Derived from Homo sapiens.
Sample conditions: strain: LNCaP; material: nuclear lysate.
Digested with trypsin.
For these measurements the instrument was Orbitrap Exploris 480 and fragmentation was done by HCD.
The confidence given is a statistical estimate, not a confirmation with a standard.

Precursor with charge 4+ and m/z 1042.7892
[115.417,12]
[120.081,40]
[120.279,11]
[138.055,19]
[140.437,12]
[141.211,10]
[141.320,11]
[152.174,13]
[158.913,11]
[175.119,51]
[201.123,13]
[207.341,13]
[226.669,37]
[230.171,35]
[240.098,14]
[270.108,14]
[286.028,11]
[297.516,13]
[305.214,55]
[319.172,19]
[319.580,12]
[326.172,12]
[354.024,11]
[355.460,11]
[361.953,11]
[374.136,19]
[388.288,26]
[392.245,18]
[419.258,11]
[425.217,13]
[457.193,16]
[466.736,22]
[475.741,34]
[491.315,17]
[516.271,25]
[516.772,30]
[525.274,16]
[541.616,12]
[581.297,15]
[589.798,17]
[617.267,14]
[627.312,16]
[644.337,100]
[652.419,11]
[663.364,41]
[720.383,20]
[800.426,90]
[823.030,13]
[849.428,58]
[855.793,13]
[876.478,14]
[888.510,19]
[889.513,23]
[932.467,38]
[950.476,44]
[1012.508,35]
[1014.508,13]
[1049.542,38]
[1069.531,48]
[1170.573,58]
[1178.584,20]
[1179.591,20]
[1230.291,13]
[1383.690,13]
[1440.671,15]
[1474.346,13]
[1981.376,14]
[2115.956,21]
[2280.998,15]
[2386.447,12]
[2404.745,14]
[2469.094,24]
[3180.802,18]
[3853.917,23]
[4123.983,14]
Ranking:
* [+304.2071]-SVGDGETVEFDVVEGEK[+304.2071]GAEAANVTGPDGVPVEGSR	very likely, 90%
PTMs: a TMTpro tag on the N-terminus and a TMTpro tag on K17
Elemental formula: C165[13C]14H285N43[15N]4O66
Theoretical neutral mass: 4167.0741 Da
Error: +12.9 ppm
Bond coverage: 17 of 35
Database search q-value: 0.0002
Protein match: Y-box-binding protein 3 (YBX3, P16989)
Protein positions: 134-169
Species: Homo sapiens
Measured neutral mass: 4167.128 Da
Residues the ladder does not order: G3-D4, F10-D11, V12-A22, N23-V24, P27-D28, G29-V30, P31-E33, G34-S35
Identified fragments: 120.081 = imm. F, 175.119 = y1, 201.123 = TV internal, 270.108 = GPD internal, 305.214 = whole tag, 319.172 = y3, 326.172 = PVE internal, 392.245 = b1, 491.315 = b2, 627.312 = y6-NH3, 644.337 = y6, 663.364 = b4, 720.383 = b5, 800.426 = y8, 849.428 = b6, 932.467 = b7-H2O, 950.476 = b7, 1012.508 = y10, 1049.542 = b8, 1069.531 = y11, 1170.573 = y12, 1178.584 = b9, 1179.591 = b9 13C, 1383.690 = y14, 1440.671 = b11